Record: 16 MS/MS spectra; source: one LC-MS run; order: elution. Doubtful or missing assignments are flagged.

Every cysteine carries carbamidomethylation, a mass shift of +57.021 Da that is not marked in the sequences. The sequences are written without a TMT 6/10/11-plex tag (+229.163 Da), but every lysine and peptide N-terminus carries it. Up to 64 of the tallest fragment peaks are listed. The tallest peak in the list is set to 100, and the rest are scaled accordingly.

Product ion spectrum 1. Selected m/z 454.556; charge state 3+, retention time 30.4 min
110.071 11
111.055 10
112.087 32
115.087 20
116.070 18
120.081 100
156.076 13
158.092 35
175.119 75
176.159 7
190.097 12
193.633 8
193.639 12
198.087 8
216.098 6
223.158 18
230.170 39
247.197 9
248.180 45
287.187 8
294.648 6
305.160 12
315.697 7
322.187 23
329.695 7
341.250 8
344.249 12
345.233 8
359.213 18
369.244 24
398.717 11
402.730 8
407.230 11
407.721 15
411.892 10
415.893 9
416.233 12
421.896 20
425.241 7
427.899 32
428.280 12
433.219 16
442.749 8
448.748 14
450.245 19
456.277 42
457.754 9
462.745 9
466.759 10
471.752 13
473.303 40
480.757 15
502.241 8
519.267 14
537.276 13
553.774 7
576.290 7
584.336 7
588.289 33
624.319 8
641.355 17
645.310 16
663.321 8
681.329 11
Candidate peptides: {"RSQGSS[Phospho]QFR": "50%", "RSQGS[Phospho]SQFR": "50%"}
The site of the modification is ambiguous.
Protein: Serine/threonine-protein phosphatase 2A 56 kDa regulatory subunit alpha isoform (PPP2R5A, Q15172)
Assigned peaks for the first candidate: 112.087 immonium R-NH3, 120.081 immonium F, 158.092 y1-NH3, 175.119 y1, 193.639 b1^2, 198.087 int(SQ-H2O), 216.098 int(SQ), 230.170 cleaved tag, 305.160 y2-NH3, 322.187 y2, 329.695 b4^2, 407.721 b6-H3PO4^2, 421.896 precursor-H3PO4^3, 433.219 y3-NH3, 450.245 y3, 456.277 b2-NH3, 471.752 b7-H3PO4^2, 473.303 b2, 519.267 y4-H3PO4, 584.336 b3-NH3, 641.355 b4-NH3, 663.321 y6-H3PO4, 681.329 precursor^2

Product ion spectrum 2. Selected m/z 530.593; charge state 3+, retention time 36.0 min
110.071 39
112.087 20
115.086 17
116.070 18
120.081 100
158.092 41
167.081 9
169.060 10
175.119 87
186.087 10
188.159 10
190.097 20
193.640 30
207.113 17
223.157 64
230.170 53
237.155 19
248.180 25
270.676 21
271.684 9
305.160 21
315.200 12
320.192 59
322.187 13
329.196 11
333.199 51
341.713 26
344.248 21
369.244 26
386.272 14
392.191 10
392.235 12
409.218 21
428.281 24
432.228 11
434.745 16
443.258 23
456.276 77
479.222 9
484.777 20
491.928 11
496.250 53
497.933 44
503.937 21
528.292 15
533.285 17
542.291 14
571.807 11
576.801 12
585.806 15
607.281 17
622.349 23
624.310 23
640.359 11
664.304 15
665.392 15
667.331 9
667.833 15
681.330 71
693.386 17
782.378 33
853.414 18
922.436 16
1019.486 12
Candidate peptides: {"RSPS[Phospho]ATGQSSFR": "98%"}
Calculated mass: 1588.7562 Da
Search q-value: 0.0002
Protein: Microtubule-associated serine/threonine-protein kinase 4 (MAST4, O15021)
Assigned peaks: 112.087 immonium R-NH3, 120.081 immonium F, 158.092 y1-NH3, 175.119 y1, 186.087 int(GQ), 193.640 b1^2, 230.170 cleaved tag, 237.155 b2^2, 305.160 y2-NH3, 320.192 b4-H3PO4^2, 322.187 y2, 386.272 b1, 392.191 y3-NH3, 409.218 y3, 434.745 b7-H3PO4^2, 456.276 b2-NH3, 479.222 y4-NH3, 496.250 y4, 497.933 precursor-H3PO4^3, 542.291 b9-H3PO4^2, 585.806 b10-H3PO4^2, 607.281 y5-NH3, 624.310 y5, 664.304 y6-NH3, 681.330 y6, 782.378 y7, 853.414 y8, 922.436 y9-H3PO4, 1019.486 y10-H3PO4

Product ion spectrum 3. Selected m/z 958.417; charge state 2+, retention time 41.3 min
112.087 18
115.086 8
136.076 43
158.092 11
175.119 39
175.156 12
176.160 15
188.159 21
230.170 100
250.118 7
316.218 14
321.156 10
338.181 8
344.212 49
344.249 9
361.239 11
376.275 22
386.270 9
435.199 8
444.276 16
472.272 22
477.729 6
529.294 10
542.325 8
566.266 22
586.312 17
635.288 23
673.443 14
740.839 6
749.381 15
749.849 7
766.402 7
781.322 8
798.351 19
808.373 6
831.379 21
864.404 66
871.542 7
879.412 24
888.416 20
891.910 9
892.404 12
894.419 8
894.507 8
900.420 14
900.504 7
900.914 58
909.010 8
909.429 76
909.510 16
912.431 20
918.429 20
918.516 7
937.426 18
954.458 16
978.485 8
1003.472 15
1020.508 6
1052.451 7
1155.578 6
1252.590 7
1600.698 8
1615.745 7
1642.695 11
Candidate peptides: {"NQGGYDRYS[Phospho]GGNYR": "99%"}
Calculated mass: 1914.8213 Da
Protein: RNA-binding protein 3 (RBM3, P98179)
Assigned peaks: 112.087 immonium R-NH3, 136.076 immonium Y, 158.092 y1-NH3, 175.119 y1, 230.170 cleaved tag, 316.218 a1, 321.156 y2-NH3, 338.181 y2, 344.212 b1, 435.199 y3-NH3, 444.276 a2, 472.272 b2, 477.729 y8-H3PO4^2, 529.294 b3, 566.266 y5, 586.312 b4, 635.288 y6-H3PO4, 740.839 b12-H3PO4^2, 749.381 b5, 781.322 b12-NH3^2, 798.351 y7-H3PO4, 864.404 b6, 909.429 precursor-H3PO4^2, 954.458 y8-H3PO4, 1003.472 b7-NH3, 1020.508 b7, 1252.590 b9-H3PO4

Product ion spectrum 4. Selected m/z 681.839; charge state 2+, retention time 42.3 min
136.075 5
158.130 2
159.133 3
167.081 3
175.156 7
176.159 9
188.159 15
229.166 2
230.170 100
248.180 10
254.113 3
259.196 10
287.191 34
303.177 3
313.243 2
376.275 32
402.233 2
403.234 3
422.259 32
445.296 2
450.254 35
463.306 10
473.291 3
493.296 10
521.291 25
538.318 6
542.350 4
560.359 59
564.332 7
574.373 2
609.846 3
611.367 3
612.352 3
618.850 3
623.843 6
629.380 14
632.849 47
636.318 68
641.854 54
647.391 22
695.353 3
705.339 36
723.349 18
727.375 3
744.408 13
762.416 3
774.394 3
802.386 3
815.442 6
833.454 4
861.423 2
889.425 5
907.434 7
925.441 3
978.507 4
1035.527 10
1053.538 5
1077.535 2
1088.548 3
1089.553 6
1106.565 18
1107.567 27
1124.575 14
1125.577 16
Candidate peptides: {"GYADS[Phospho]PSK": "99%"}
Calculated mass: 1361.6634 Da
Protein: Adenylyl cyclase-associated protein 1 (CAP1, Q01518)
Assigned peaks: 136.075 immonium Y, 230.170 cleaved tag, 259.196 a1, 287.191 b1, 376.275 y1, 422.259 a2, 445.296 y2-H2O, 450.254 b2, 463.306 y2, 493.296 a3, 521.291 b3, 542.350 y3-H2O, 560.359 y3, 629.380 y4-H3PO4, 632.849 precursor-H3PO4^2, 636.318 b4, 705.339 b5-H3PO4, 744.408 y5-H3PO4, 802.386 b6-H3PO4, 815.442 y6-H3PO4, 889.425 b7-H3PO4, 978.507 y7-H3PO4

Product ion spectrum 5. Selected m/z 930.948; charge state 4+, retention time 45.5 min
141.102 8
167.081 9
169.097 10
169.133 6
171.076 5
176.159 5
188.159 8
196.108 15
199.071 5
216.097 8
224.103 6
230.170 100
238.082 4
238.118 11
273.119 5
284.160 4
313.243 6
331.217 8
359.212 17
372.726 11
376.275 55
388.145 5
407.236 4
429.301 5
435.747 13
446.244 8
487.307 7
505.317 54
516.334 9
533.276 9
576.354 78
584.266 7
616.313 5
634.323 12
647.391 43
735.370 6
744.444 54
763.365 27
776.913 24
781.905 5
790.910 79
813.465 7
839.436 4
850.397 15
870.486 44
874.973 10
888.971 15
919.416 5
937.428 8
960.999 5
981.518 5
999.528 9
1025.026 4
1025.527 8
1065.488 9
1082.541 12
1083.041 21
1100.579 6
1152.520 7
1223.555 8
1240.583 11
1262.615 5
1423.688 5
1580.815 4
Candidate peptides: {"ESSTESSQSAKPVSGQDTSGNTEGS[Phospho]PAAEK": "99%"}
Calculated mass: 3719.7620 Da
Protein: Chloride channel CLIC-like protein 1 (CLCC1, Q96S66)
Assigned peaks: 141.102 int(PA-CO), 169.097 int(PA), 216.097 int(SQ), 230.170 cleaved tag, 273.119 int(SGQ), 284.160 int(PVS), 331.217 a1, 359.212 b1, 372.726 y5^2, 376.275 y1, 388.145 int(SGQD), 407.236 y6-H3PO4^2, 429.301 int(AK), 435.747 y7-H3PO4^2, 446.244 b2, 487.307 y2-H2O, 505.317 y2, 516.334 int(SAK), 533.276 b3, 576.354 y3, 584.266 int(PVSGQD), 616.313 b4-H2O, 634.323 b4, 647.391 y4, 735.370 a5, 744.444 y5, 763.365 b5, 781.905 b11-H2O^2, 790.910 b11^2, 813.465 y6-H3PO4, 839.436 b12^2, 850.397 b6, 870.486 y7-H3PO4, 888.971 b13^2, 919.416 b7-H2O, 937.428 b7, 960.999 b15^2, 999.528 y8-H3PO4, 1025.026 b16^2, 1025.527 b16^2 13C, 1065.488 b8, 1082.541 b17^2, 1083.041 b17^2 13C, 1100.579 y9-H3PO4, 1152.520 b9, 1223.555 b10, 1580.815 b11

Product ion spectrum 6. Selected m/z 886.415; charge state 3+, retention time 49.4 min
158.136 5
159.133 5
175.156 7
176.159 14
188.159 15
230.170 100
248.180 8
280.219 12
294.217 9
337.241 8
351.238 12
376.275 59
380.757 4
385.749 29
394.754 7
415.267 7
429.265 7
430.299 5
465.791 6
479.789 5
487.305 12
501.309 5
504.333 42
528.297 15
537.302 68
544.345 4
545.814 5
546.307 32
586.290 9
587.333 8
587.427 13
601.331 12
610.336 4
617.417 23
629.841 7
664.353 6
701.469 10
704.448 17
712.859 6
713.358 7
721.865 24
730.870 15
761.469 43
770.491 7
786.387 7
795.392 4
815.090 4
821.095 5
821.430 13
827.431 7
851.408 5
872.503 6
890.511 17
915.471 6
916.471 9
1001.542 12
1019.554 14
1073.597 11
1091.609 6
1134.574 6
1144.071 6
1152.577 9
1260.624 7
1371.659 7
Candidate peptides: {"KNS[Phospho]STDQGS[Phospho]DEEGSLQK": "85%", "KNSS[Phospho]TDQGS[Phospho]DEEGSLQK": "15%"}
The site of the modification is ambiguous.
Calculated mass: 2656.2239 Da
Protein: General transcription factor 3C polypeptide 1 (GTF3C1, Q12789)
Assigned peaks for the first candidate: 230.170 cleaved tag, 294.217 b1^2, 351.238 b2^2, 376.275 y1, 385.749 b3-H3PO4^2, 429.265 b4-H3PO4^2, 479.789 b5-H3PO4^2, 487.305 y2-NH3, 504.333 y2, 537.302 b6-H3PO4^2, 586.290 b6^2, 587.427 b1, 601.331 b7-H3PO4^2, 617.417 y3, 629.841 b8-H3PO4^2, 701.469 b2, 704.448 y4, 761.469 y5, 770.491 b3-H3PO4, 872.503 y6-H2O, 890.511 y6, 1001.542 y7-H2O, 1019.554 y7, 1073.597 b6-H3PO4, 1134.574 y8, 1260.624 y10-H3PO4

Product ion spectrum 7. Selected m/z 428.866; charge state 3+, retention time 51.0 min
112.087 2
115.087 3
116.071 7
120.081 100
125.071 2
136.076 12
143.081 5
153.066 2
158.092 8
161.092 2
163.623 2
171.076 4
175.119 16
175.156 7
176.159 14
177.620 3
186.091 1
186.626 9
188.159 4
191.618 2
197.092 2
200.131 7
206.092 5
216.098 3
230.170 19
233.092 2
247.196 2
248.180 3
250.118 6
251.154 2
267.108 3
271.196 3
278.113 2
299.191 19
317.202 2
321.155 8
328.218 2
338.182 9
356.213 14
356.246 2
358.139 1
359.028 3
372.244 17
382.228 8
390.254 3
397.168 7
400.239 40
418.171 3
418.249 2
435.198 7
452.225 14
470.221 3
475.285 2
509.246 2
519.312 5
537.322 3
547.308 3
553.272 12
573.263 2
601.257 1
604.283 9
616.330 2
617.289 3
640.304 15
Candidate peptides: {"S[Phospho]TFSTNYR": "65%", "ST[Phospho]FSTNYR": "20%", "STFS[Phospho]TNYR": "10%"}
The site of the modification is ambiguous.
Protein: Keratin, type I cytoskeletal 18 (KRT18, P05783)
Assigned peaks for the first candidate: 112.087 immonium R-NH3, 120.081 immonium F, 136.076 immonium Y, 158.092 y1-NH3, 175.119 y1, 216.098 int(TN), 230.170 cleaved tag, 250.118 int(NY-CO), 278.113 int(NY), 321.155 y2-NH3, 338.182 y2, 397.168 b1, 400.239 b2-H3PO4, 435.198 y3-NH3, 452.225 y3, 470.221 a2, 547.308 b3-H3PO4, 553.272 y4, 617.289 a3, 640.304 y5

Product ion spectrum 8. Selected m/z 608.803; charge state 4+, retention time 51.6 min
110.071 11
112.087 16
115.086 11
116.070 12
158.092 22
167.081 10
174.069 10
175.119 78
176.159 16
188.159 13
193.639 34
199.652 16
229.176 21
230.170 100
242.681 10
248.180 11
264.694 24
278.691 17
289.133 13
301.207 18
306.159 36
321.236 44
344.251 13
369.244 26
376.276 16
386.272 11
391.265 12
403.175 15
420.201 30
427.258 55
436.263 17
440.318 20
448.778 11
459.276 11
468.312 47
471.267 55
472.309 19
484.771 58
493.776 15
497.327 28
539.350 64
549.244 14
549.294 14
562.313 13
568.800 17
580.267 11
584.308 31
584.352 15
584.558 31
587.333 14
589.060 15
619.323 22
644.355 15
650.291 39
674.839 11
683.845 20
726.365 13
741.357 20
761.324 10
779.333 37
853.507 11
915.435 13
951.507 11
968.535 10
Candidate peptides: {"RVALS[Phospho]DDETKETENMR": "99%"}
Calculated mass: 2431.1820 Da
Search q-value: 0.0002
Protein: DNA polymerase delta subunit 3 (POLD3, Q15054)
Assigned peaks: 112.087 immonium R-NH3, 158.092 y1-NH3, 175.119 y1, 193.639 b1^2, 230.170 cleaved tag, 278.691 b3^2, 289.133 y2-NH3, 306.159 y2, 386.272 b1, 403.175 y3-NH3, 420.201 y3, 427.258 b6-H3PO4^2, 468.312 b2-NH3, 484.771 b7-H3PO4^2, 539.350 b3-NH3, 549.244 y4, 549.294 b8-H3PO4^2, 568.800 y7^2, 584.308 precursor-H3PO4^4, 584.558 precursor-H3PO4^4 13C, 619.323 y8^2, 650.291 y5, 674.839 y9-H2O^2, 683.845 y9^2, 741.357 y10^2, 761.324 y6-H2O, 779.333 y6, 853.507 b6-H3PO4, 968.535 b7-H3PO4

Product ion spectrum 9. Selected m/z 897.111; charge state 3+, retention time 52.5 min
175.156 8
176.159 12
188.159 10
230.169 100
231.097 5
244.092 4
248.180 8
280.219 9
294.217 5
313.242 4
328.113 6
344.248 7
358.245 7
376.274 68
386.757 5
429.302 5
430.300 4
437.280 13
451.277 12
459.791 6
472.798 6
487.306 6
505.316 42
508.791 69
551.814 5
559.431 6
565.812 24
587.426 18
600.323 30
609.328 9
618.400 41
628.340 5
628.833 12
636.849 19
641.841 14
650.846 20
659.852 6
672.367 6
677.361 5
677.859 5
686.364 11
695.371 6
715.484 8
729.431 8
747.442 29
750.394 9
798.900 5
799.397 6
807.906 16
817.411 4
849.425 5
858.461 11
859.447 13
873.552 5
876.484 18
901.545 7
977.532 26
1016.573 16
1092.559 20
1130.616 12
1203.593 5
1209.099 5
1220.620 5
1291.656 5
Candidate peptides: {"KQGEDNS[Phospho]TAQDTEELEK": "75%", "KQGEDNST[Phospho]AQDTEELEK": "25%"}
The site of the modification is ambiguous.
Protein: Protein LYRIC (MTDH, Q86UE4)
Assigned peaks for the first candidate: 230.169 cleaved tag, 231.097 int(TE), 244.092 int(QD), 294.217 b1^2, 358.245 b2^2, 376.274 y1, 386.757 b3^2, 451.277 b4^2, 487.306 y2-H2O, 505.316 y2, 508.791 b5^2, 559.431 a1, 565.812 b6^2, 587.426 b1, 600.323 b7-H3PO4^2, 618.400 y3, 650.846 b8-H3PO4^2, 686.364 b9-H3PO4^2, 715.484 b2, 729.431 y4-H2O, 747.442 y4, 750.394 b10-H3PO4^2, 807.906 b11-H3PO4^2, 873.552 a4, 876.484 y5, 901.545 b4, 977.532 y6, 1016.573 b5, 1092.559 y7, 1130.616 b6, 1203.593 y8-NH3, 1220.620 y8, 1291.656 y9

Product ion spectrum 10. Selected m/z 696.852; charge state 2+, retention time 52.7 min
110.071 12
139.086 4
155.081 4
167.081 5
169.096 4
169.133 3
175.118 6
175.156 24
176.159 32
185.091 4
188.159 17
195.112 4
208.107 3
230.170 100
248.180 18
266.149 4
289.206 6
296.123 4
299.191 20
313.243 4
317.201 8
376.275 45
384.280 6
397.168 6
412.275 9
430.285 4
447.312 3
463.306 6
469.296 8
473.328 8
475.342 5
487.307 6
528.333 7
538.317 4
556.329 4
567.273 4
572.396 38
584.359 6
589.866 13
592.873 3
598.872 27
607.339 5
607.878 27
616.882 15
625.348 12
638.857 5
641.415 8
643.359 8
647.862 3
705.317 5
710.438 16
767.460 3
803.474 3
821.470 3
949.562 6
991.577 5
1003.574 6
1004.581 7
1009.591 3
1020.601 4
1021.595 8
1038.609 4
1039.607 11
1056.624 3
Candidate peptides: {"S[Phospho]LGSS[Phospho]PVK": "60%", "SLGS[Phospho]S[Phospho]PVK": "35%"}
The site of the modification is ambiguous.
Protein: Retroelement silencing factor 1 (RESF1, Q9HCM1)
Assigned peaks for the first candidate: 230.170 cleaved tag, 376.275 y1, 397.168 b1, 412.275 b2-H3PO4, 469.296 b3-H3PO4, 475.342 y2, 556.329 b4-H3PO4, 567.273 b3, 572.396 y3, 641.415 y4-H3PO4, 647.862 precursor-H3PO4^2

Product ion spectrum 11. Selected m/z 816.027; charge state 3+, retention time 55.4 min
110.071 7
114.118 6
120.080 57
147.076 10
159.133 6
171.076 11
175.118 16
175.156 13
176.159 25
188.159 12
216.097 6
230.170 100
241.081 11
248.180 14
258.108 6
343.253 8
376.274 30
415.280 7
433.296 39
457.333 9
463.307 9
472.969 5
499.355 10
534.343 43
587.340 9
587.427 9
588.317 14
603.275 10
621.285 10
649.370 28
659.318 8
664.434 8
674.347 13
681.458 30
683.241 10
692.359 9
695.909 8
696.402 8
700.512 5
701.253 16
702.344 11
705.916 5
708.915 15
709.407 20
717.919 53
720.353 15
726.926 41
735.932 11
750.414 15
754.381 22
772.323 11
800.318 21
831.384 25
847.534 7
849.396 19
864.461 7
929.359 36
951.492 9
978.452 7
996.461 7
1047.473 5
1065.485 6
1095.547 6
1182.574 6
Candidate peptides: {"S[Phospho]CSGVEFSTSGSSNTDTGK": "50%", "SCS[Phospho]GVEFSTSGSSNTDTGK": "30%", "SCSGVEFS[Phospho]TSGSSNTDTGK": "5%"}
The site of the modification is ambiguous.
Protein: Non-selective voltage-gated ion channel VDAC2 (VDAC2, P45880)
Assigned peaks for the first candidate: 120.080 immonium F, 230.170 cleaved tag, 376.274 y1, 433.296 y2, 534.343 y3, 603.275 b4-H3PO4, 649.370 y4, 683.241 b4-H2O, 701.253 b4, 702.344 b5-H3PO4, 750.414 y5, 772.323 a5, 800.318 b5, 831.384 b6-H3PO4, 864.461 y6, 929.359 b6, 951.492 y7, 978.452 b7-H3PO4, 1065.485 b8-H3PO4, 1095.547 y9, 1182.574 y10

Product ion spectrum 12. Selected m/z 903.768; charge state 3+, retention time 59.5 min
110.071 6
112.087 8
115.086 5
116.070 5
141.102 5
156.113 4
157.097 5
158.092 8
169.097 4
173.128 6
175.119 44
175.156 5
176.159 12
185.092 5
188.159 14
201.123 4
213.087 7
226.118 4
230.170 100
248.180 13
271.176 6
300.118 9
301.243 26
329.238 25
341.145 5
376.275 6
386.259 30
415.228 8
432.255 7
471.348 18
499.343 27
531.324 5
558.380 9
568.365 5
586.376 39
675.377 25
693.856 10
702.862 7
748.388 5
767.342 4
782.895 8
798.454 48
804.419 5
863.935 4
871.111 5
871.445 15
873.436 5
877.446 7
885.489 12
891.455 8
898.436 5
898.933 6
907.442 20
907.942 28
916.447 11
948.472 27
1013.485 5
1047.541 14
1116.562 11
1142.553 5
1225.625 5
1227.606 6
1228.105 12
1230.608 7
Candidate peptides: {"VGLSPDSPAGDRNS[Phospho]VGSEGSVGSIR": "90%"}
Calculated mass: 2708.2970 Da
Protein: Caskin-2 (CASKIN2, Q8WXE0)
Assigned peaks: 112.087 immonium R-NH3, 141.102 int(PA-CO), 157.097 int(VG), 158.092 y1-NH3, 169.097 int(PA), 173.128 int(LS-CO), 175.119 y1, 185.092 int(SP), 201.123 int(LS), 213.087 int(PD), 226.118 int(PAG), 230.170 cleaved tag, 271.176 y2-NH3, 300.118 int(SPD), 301.243 a1, 329.238 b1, 341.145 int(PAGD), 386.259 b2, 415.228 y4-NH3, 432.255 y4, 471.348 a3, 499.343 b3, 531.324 y5, 558.380 a4, 568.365 b4-H2O, 586.376 b4, 675.377 y7, 693.856 y14-H3PO4^2, 748.388 b13^2, 782.895 b14-H3PO4^2, 798.454 b6, 804.419 y8, 871.111 precursor-H3PO4^3, 871.445 precursor-H3PO4^3 13C, 873.436 y9-H2O, 885.489 b7, 891.455 y9, 907.442 y19-H3PO4^2, 907.942 y19-H3PO4^2 13C, 948.472 y10, 1013.485 y21-H3PO4^2, 1047.541 y11, 1116.562 y12-H3PO4, 1225.625 b11, 1230.608 y13-H3PO4

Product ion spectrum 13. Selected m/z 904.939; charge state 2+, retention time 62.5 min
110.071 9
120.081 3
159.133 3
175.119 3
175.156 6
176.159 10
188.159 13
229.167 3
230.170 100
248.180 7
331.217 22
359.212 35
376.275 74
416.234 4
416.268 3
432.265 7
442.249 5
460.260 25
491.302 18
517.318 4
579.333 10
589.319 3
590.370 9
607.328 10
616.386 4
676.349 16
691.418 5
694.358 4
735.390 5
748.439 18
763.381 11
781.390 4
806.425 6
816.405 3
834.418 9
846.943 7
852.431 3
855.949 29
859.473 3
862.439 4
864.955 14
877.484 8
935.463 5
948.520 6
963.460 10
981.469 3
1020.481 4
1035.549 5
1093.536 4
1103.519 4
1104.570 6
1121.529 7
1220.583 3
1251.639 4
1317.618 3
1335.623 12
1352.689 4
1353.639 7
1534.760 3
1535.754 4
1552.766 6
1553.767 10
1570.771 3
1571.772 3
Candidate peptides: {"ETFSS[Phospho]AEGTVDK": "55%", "ETFS[Phospho]SAEGTVDK": "45%"}
The site of the modification is ambiguous.
Protein: Transcriptional regulator ATRX (ATRX, P46100)
Assigned peaks for the first candidate: 120.081 immonium F, 230.170 cleaved tag, 331.217 a1, 359.212 b1, 376.275 y1, 432.265 a2, 442.249 b2-H2O, 460.260 b2, 491.302 y2, 579.333 a3, 589.319 b3-H2O, 590.370 y3, 607.328 b3, 676.349 b4-H2O, 691.418 y4, 694.358 b4, 748.439 y5, 763.381 b5-H3PO4, 834.418 b6-H3PO4, 855.949 precursor-H3PO4^2, 859.473 y6-H2O, 877.484 y6, 948.520 y7, 963.460 b7-H3PO4, 1020.481 b8-H3PO4, 1104.570 y9-H3PO4, 1121.529 b9-H3PO4, 1251.639 y10-H3PO4, 1335.623 b11-H3PO4, 1352.689 y11-H3PO4

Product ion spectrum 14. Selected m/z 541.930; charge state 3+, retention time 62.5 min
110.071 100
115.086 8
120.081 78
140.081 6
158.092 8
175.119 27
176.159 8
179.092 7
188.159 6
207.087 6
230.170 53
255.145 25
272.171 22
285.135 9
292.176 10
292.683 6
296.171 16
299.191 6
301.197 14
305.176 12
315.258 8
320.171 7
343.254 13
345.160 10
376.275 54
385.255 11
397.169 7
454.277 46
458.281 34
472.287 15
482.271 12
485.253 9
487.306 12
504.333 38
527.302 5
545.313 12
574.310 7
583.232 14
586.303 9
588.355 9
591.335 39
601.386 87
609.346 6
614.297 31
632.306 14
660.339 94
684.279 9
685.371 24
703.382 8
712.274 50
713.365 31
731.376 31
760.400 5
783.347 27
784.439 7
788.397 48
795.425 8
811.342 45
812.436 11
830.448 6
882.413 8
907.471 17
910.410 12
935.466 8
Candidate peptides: {"LDSDAGFHS[Phospho]LPR": "99%"}
Calculated mass: 1622.7657 Da
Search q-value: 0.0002
Protein: NHS-like protein 1 (NHSL1, Q5SYE7)
Assigned peaks: 110.071 immonium H, 120.081 immonium F, 158.092 y1-NH3, 175.119 y1, 230.170 cleaved tag, 255.145 y2-NH3, 272.171 y2, 285.135 int(FH), 296.171 y5-H3PO4^2, 315.258 a1, 343.254 b1, 345.160 y5^2, 385.255 y3, 454.277 y4-H3PO4, 458.281 b2, 527.302 b3-H2O, 545.313 b3, 591.335 y5-H3PO4, 660.339 b4, 703.382 a5, 713.365 b5-H2O, 731.376 b5, 760.400 a6, 788.397 b6, 795.425 y7-H3PO4, 907.471 a7, 935.466 b7

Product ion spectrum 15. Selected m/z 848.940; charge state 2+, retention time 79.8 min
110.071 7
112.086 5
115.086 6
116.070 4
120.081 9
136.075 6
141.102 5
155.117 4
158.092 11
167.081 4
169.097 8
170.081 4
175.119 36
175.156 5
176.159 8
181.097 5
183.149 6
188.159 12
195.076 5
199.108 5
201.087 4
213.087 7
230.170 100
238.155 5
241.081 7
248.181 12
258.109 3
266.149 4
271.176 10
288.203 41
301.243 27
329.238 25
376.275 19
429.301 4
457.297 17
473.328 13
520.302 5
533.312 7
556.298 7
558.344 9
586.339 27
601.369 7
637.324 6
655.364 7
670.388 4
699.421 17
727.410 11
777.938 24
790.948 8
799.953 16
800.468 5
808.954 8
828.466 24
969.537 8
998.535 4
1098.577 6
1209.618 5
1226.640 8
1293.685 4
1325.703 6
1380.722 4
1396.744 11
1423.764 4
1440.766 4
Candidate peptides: {"VQELETS[Phospho]LAELR": "90%", "VQELET[Phospho]SLAELR": "10%"}
The site of the modification is ambiguous.
Calculated mass: 1695.8647 Da
Protein: Golgin subfamily A member 2 (GOLGA2, Q08379)
Assigned peaks for the first candidate: 112.086 immonium R-NH3, 158.092 y1-NH3, 175.119 y1, 230.170 cleaved tag, 271.176 y2-NH3, 288.203 y2, 301.243 a1, 329.238 b1, 429.301 a2, 457.297 b2, 558.344 a3, 586.339 b3, 601.369 y5, 670.388 y6-H3PO4, 699.421 b4, 799.953 precursor-H3PO4^2, 800.468 a5, 828.466 b5, 998.535 b7-H3PO4

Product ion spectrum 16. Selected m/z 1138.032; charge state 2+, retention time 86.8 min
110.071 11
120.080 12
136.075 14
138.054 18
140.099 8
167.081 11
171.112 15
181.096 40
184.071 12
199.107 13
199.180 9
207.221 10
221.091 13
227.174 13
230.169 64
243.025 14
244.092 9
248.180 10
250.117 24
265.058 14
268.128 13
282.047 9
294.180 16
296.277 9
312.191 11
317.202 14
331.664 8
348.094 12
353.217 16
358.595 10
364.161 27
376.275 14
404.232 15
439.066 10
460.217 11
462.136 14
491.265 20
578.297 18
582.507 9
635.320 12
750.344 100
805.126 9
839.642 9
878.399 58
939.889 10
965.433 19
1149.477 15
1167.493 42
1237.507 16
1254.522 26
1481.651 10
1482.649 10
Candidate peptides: {"SSSSGDQSSDSLNS[Phospho]PTLLAL": "95%", "SSSSGDQSSDSLNSPT[Phospho]LLAL": "5%"}
The site of the modification is ambiguous.
Calculated mass: 2274.0467 Da
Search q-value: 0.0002
Protein: Fos-related antigen 2 (FOSL2, P15408)
Assigned peaks for the first candidate: 230.169 cleaved tag, 294.180 int(PTL-H2O), 312.191 int(PTL), 317.202 b1, 404.232 b2, 491.265 b3, 578.297 b4, 635.320 b5, 750.344 b6, 878.399 b7, 965.433 b8, 1149.477 b10-H2O, 1167.493 b10, 1237.507 b11-NH3, 1254.522 b11, 1481.651 b13, 1482.649 b13 13C

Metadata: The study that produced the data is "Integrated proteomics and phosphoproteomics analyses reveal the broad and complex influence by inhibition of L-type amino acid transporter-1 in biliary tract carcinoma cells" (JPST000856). organism=Homo sapiens. Sample conditions: strain: KKU-213; material: biliary tract cancer cells; extract: IMAC phosphopeptide enrichment. Enzymatic digestion was performed using trypsin. MS instrument: Q Exactive.